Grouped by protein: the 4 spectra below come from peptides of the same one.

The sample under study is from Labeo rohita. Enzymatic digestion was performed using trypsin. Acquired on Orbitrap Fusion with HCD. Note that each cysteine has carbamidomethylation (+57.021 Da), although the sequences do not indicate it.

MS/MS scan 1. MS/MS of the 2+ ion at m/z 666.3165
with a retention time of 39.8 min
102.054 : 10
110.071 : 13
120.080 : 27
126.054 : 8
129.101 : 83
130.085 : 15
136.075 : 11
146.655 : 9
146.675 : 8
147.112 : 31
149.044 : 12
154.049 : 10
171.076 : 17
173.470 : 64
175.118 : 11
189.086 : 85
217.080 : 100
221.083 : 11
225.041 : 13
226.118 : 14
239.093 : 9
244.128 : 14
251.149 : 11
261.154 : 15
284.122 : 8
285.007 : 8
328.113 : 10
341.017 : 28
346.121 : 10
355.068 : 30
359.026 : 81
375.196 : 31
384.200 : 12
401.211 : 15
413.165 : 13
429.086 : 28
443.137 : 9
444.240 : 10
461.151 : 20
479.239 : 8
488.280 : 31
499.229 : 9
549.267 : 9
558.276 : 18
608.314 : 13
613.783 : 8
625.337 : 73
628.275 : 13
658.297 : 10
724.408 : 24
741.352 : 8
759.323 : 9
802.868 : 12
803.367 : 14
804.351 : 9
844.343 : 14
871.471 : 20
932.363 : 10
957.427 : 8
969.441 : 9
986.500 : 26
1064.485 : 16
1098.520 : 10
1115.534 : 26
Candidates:
1. SEEDFVHINNK (prob. 0.99)
Interpreted peaks:
102.054 : 10 (immonium E)
110.071 : 13 (immonium H)
120.080 : 27 (immonium F)
126.054 : 8 (?)
129.101 : 83 (y(1)-H2O)
130.085 : 15 (y(1)-NH3)
136.075 : 11 (?)
146.655 : 9 (?)
146.675 : 8 (?)
147.112 : 31 (y(1))
149.044 : 12 (?)
154.049 : 10 (?)
171.076 : 17 (?)
173.470 : 64 (?)
175.118 : 11 (?)
189.086 : 85 (a(2))
217.080 : 100 (b(2))
221.083 : 11 (?)
225.041 : 13 (?)
226.118 : 14 (?)
239.093 : 9 (?)
244.128 : 14 (y(2)-NH3)
251.149 : 11 (HI internal)
261.154 : 15 (y(2))
284.122 : 8 (?)
285.007 : 8 (?)
328.113 : 10 (b(3)-H2O)
341.017 : 28 (?)
346.121 : 10 (b(3))
355.068 : 30 (?)
359.026 : 81 (?)
375.196 : 31 (y(3))
384.200 : 12 (FVH internal)
401.211 : 15 (?)
413.165 : 13 (?)
429.086 : 28 (?)
443.137 : 9 (b(4)-H2O)
444.240 : 10 (?)
461.151 : 20 (b(4))
479.239 : 8 (?)
488.280 : 31 (y(4))
499.229 : 9 (DFVH internal)
549.267 : 9 (y(9)-H2O(2+))
558.276 : 18 (y(9)(2+))
608.314 : 13 (y(5)-NH3)
613.783 : 8 (y(10)-H2O(2+))
625.337 : 73 (y(5))
628.275 : 13 (?)
658.297 : 10 (?)
724.408 : 24 (y(6))
741.352 : 8 (?)
759.323 : 9 (?)
802.868 : 12 (?)
803.367 : 14 (?)
804.351 : 9 (?)
844.343 : 14 (b(7))
871.471 : 20 (y(7))
932.363 : 10 (?)
957.427 : 8 (b(8))
969.441 : 9 (?)
986.500 : 26 (y(8))
1064.485 : 16 (?)
1098.520 : 10 (y(9)-NH3)
1115.534 : 26 (y(9))

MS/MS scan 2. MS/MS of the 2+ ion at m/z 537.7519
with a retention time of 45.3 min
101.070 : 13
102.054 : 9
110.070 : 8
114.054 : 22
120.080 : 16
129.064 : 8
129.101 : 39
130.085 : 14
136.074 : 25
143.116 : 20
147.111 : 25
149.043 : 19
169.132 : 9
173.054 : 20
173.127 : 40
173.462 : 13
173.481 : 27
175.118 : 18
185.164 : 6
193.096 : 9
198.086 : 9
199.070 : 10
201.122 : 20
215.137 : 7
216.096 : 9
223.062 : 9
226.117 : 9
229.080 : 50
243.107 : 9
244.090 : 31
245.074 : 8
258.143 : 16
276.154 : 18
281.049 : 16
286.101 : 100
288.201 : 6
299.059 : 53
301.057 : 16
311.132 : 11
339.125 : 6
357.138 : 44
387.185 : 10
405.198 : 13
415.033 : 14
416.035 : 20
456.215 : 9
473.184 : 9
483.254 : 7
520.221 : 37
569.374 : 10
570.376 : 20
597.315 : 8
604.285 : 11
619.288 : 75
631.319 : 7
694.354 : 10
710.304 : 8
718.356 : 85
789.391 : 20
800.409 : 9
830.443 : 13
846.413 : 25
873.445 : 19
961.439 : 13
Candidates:
1. [Acetyl]-ADGAVVDEEK (prob. 0.99)
Interpreted peaks:
101.070 : 13 (GA-CO internal)
102.054 : 9 (immonium E)
110.070 : 8 (?)
114.054 : 22 (b(1))
120.080 : 16 (?)
129.064 : 8 (GA internal)
129.101 : 39 (y(1)-H2O)
130.085 : 14 (y(1)-NH3)
136.074 : 25 (?)
143.116 : 20 (?)
147.111 : 25 (y(1))
149.043 : 19 (?)
169.132 : 9 (?)
173.054 : 20 (DG internal)
173.127 : 40 (?)
173.462 : 13 (?)
173.481 : 27 (?)
175.118 : 18 (?)
185.164 : 6 (?)
193.096 : 9 (?)
198.086 : 9 (?)
199.070 : 10 (?)
201.122 : 20 (?)
215.137 : 7 (?)
216.096 : 9 (?)
223.062 : 9 (?)
226.117 : 9 (?)
229.080 : 50 (b(2))
243.107 : 9 (?)
244.090 : 31 (DGA internal)
245.074 : 8 (DE internal)
258.143 : 16 (y(2)-H2O)
276.154 : 18 (y(2))
281.049 : 16 (?)
286.101 : 100 (b(3))
288.201 : 6 (?)
299.059 : 53 (?)
301.057 : 16 (?)
311.132 : 11 (?)
339.125 : 6 (b(4)-H2O)
357.138 : 44 (b(4))
387.185 : 10 (y(3)-H2O)
405.198 : 13 (y(3))
415.033 : 14 (?)
416.035 : 20 (?)
456.215 : 9 (?)
473.184 : 9 (VDEE internal)
483.254 : 7 (?)
520.221 : 37 (y(4))
569.374 : 10 (?)
570.376 : 20 (?)
597.315 : 8 (?)
604.285 : 11 (?)
619.288 : 75 (y(5))
631.319 : 7 (?)
694.354 : 10 (?)
710.304 : 8 (?)
718.356 : 85 (y(6))
789.391 : 20 (y(7))
800.409 : 9 (?)
830.443 : 13 (?)
846.413 : 25 (y(8))
873.445 : 19 (?)
961.439 : 13 (y(9))

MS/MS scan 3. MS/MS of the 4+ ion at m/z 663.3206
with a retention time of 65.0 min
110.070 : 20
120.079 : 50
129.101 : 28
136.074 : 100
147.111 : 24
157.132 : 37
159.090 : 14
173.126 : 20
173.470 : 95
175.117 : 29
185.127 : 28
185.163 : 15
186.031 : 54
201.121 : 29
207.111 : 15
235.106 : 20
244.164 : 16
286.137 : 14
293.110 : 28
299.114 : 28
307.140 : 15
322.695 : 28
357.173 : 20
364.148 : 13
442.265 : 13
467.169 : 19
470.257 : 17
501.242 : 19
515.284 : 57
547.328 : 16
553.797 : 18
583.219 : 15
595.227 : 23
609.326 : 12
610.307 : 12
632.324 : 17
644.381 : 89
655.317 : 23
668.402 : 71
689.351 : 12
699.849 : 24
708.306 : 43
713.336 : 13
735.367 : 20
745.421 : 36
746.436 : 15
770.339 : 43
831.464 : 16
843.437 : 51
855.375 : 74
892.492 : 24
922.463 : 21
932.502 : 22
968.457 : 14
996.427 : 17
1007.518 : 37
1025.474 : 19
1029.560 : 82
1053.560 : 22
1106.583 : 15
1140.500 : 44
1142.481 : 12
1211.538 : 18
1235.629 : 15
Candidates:
1. VTYHPDGPEGQAYEVDFTPPFKR (prob. 0.99)
Interpreted peaks:
110.070 : 20 (immonium H)
120.079 : 50 (immonium F)
129.101 : 28 (?)
136.074 : 100 (immonium Y)
147.111 : 24 (?)
157.132 : 37 (?)
159.090 : 14 (?)
173.126 : 20 (a(2))
173.470 : 95 (?)
175.117 : 29 (y(1))
185.127 : 28 (?)
185.163 : 15 (?)
186.031 : 54 (?)
201.121 : 29 (b(2))
207.111 : 15 (?)
235.106 : 20 (?)
244.164 : 16 (?)
286.137 : 14 (?)
293.110 : 28 (?)
299.114 : 28 (?)
307.140 : 15 (?)
322.695 : 28 (y(5)(2+))
357.173 : 20 (?)
364.148 : 13 (AYE internal)
442.265 : 13 (?)
467.169 : 19 (?)
470.257 : 17 (?)
501.242 : 19 (b(4))
515.284 : 57 (?)
547.328 : 16 (y(4))
553.797 : 18 (y(9)(2+))
583.219 : 15 (?)
595.227 : 23 (?)
609.326 : 12 (?)
610.307 : 12 (?)
632.324 : 17 (?)
644.381 : 89 (y(5))
655.317 : 23 (?)
668.402 : 71 (?)
689.351 : 12 (?)
699.849 : 24 (y(11)(2+))
708.306 : 43 (b(13)(2+))
713.336 : 13 (?)
735.367 : 20 (y(12)(2+))
745.421 : 36 (y(6))
746.436 : 15 (?)
770.339 : 43 (b(7))
831.464 : 16 (?)
843.437 : 51 (?)
855.375 : 74 (?)
892.492 : 24 (y(7))
922.463 : 21 (?)
932.502 : 22 (?)
968.457 : 14 (?)
996.427 : 17 (b(9))
1007.518 : 37 (y(8))
1025.474 : 19 (?)
1029.560 : 82 (?)
1053.560 : 22 (?)
1106.583 : 15 (y(9))
1140.500 : 44 (?)
1142.481 : 12 (?)
1211.538 : 18 (?)
1235.629 : 15 (y(10))

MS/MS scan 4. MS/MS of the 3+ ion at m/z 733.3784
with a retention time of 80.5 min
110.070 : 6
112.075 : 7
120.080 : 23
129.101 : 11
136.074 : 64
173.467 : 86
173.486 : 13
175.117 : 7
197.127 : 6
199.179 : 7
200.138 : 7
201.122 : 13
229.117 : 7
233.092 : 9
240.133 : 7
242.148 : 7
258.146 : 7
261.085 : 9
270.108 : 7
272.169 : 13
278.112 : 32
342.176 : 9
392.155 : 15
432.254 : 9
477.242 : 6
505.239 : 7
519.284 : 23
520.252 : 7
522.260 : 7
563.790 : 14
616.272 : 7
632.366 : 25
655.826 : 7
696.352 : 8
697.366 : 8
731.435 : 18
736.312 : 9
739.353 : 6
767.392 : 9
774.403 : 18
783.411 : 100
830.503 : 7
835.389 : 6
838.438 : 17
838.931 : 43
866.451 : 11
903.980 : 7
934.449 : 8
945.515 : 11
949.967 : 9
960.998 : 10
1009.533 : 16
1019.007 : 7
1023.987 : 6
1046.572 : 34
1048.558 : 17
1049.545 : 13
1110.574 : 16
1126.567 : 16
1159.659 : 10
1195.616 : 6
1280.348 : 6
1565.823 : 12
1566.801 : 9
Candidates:
1. YNNLQPGDHLTDVVLSLSGR (prob. 0.99)
Interpreted peaks:
110.070 : 6 (immonium H)
112.075 : 7 (?)
120.080 : 23 (?)
129.101 : 11 (?)
136.074 : 64 (immonium Y)
173.467 : 86 (?)
173.486 : 13 (?)
175.117 : 7 (y(1))
197.127 : 6 (?)
199.179 : 7 (?)
200.138 : 7 (?)
201.122 : 13 (LS internal)
229.117 : 7 (?)
233.092 : 9 (?)
240.133 : 7 (?)
242.148 : 7 (LQ internal)
258.146 : 7 (?)
261.085 : 9 (b(2)-NH3)
270.108 : 7 (PGD internal)
272.169 : 13 (?)
278.112 : 32 (b(2))
342.176 : 9 (NNL internal)
392.155 : 15 (b(3))
432.254 : 9 (y(4))
477.242 : 6 (a(4))
505.239 : 7 (b(4))
519.284 : 23 (y(5))
520.252 : 7 (?)
522.260 : 7 (?)
563.790 : 14 (?)
616.272 : 7 (b(5)-NH3)
632.366 : 25 (y(6))
655.826 : 7 (?)
696.352 : 8 (?)
697.366 : 8 (y(13)-H2O(2+))
731.435 : 18 (y(7))
736.312 : 9 (?)
739.353 : 6 (?)
767.392 : 9 (?)
774.403 : 18 (y(15)-H2O(2+))
783.411 : 100 (y(15)(2+))
830.503 : 7 (y(8))
835.389 : 6 (?)
838.438 : 17 (y(16)-H2O(2+))
838.931 : 43 (y(16)-NH3(2+))
866.451 : 11 (?)
903.980 : 7 (y(17)(2+))
934.449 : 8 (?)
945.515 : 11 (?)
949.967 : 9 (?)
960.998 : 10 (y(18)(2+))
1009.533 : 16 (?)
1019.007 : 7 (?)
1023.987 : 6 (?)
1046.572 : 34 (y(10))
1048.558 : 17 (?)
1049.545 : 13 (?)
1110.574 : 16 (?)
1126.567 : 16 (?)
1159.659 : 10 (y(11))
1195.616 : 6 (?)
1280.348 : 6 (?)
1565.823 : 12 (y(15))
1566.801 : 9 (?)

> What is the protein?
Lysine--tRNA ligase (H4Q32_000966, A0ABQ8MH29).

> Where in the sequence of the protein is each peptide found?
ADGAVVDEEK (2-11), YNNLQPGDHLTDVVLSLSGR (135-154), SEEDFVHINNK (188-198), VTYHPDGPEGQAYEVDFTPPFKR (394-416).

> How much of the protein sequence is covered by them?
That is 64 of 612 residues, so 10%.